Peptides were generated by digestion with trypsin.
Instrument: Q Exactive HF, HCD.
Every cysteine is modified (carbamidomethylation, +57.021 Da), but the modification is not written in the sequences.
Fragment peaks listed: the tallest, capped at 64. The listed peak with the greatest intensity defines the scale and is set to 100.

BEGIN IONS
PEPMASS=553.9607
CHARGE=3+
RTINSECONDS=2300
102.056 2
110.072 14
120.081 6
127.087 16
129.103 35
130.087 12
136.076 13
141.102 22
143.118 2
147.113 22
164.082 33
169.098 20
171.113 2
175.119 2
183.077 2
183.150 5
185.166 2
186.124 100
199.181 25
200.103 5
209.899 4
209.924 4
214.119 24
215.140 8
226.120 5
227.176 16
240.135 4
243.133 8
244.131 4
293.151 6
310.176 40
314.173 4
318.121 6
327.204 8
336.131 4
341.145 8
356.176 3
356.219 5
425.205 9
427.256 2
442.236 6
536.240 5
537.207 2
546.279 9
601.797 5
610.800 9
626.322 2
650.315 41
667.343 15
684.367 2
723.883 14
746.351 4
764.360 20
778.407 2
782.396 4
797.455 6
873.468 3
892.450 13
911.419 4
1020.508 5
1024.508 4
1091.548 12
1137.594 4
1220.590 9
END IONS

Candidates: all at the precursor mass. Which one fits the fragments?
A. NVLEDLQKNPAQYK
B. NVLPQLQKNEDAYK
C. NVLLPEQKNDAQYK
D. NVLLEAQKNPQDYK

D, that is, NVLLEAQKNPQDYK. How many b and y ions does each candidate match? 7 for A, 6 for B, 8 for C and 15 for D.

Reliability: firm, 99%
Peak annotations:
102.06: immonium E
129.10: y1-H2O+
130.09: y1-NH3+
136.08: immonium Y
147.11: y1+
186.12: a2+
199.18: internal LL-CO
200.10: internal AQ
214.12: b2+
215.14: internal LE-CO
226.12: internal PQ
227.18: internal LL
243.13: internal LE
293.15: y2-NH3+
310.18: y2+
314.17: internal LEA
327.20: b3+
341.15: internal PQD
356.22: internal LLE
425.21: y3+
427.26: internal LLEA
536.24: y4-NH3+
546.28: y9++
601.80: y10-H2O++
610.80: y10++
650.32: y5+
667.34: y11++
723.88: y12++
746.35: y6-H2O+
764.36: y6+
892.45: y7+
1020.51: y8+
1091.55: y9+
1220.59: y10+